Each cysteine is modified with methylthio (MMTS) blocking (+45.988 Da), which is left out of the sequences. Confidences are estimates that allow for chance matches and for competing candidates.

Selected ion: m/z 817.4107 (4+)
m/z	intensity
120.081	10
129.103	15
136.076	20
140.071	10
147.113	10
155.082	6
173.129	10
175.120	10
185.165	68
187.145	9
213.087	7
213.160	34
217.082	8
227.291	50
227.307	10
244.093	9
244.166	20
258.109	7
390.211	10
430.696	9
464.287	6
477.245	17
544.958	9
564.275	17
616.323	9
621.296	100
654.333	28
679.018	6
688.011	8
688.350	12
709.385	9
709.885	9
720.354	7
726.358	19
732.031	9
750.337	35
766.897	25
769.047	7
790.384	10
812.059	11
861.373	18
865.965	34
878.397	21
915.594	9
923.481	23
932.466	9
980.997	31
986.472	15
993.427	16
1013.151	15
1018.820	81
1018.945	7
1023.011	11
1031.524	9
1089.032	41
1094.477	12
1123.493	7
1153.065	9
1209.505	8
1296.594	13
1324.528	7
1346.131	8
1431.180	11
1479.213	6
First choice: VLPPGLVAYLHTRPDDVVDDTDQEGSSTNR, 90%
Mods: none
Mass error: +8.7 ppm
Bonds covered: 14 of 29
Neutral mass: 3265.614 Da
Residues whose order the peaks leave open: V1-L2, P4-G5, L6-V18, T28-N29
Fragment assignments:
- imm(Y), 136.08
- int PG, 155.08
- y1, 175.12
- a2, 185.17
- int PD, 213.09
- b2, 213.16
- int DT, 217.08
- int DQ, 244.09
- int QE, 258.11
- y3, 390.21
- y8-H2O++, 430.70
- b5, 464.29
- y4, 477.25
- y5, 564.28
- y6, 621.30
- y7, 750.34
- y8-NH3, 861.37
- y8, 878.40
- y27+++, 986.47
- y9, 993.43
- y28+++, 1018.82
- y10, 1094.48
- y11, 1209.51
- y12, 1324.53
- y27++, 1479.21

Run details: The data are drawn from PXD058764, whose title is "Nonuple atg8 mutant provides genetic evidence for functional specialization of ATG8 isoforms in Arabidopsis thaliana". The biological material was derived from Arabidopsis thaliana. Recorded for this sample: strain: Col-0; material: seedlings, 7-day-old; extract: streptavidin pull-down of biotinylated proteins, on-bead trypsin digest. Peptides were generated by digestion with trypsin. Instrument: Orbitrap Exploris 480; fragmentation: HCD.